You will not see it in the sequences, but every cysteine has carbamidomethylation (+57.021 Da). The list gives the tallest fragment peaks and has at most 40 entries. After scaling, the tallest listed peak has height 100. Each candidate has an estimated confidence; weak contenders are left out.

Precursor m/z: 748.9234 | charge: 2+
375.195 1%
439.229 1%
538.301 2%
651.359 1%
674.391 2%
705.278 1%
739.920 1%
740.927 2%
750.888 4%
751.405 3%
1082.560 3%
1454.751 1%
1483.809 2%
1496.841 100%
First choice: TSLHVAK[hydroxyisobutyryl]SVLNNK (possible)
Measured neutral mass: 1495.832 Da
Annotated peaks:
| m/z | ion |
|---|---|
| 375.195 | y3+ +NNK |
| 674.391 | y6+ +SVL |
| 439.229 | b4+ |
| 538.301 | b5+ +V |
| 739.920 | parent-H2O++ |
| 1496.841 | parent+ |

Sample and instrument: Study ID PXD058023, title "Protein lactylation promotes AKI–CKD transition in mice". Organism: Mus musculus. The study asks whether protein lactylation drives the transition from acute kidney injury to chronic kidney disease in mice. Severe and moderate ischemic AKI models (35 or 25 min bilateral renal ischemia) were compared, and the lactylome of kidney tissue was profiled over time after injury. Protein cleavage by trypsin. Instrument: timsTOF Pro. The software merged each recognised isotope cluster into one peak at charge 1.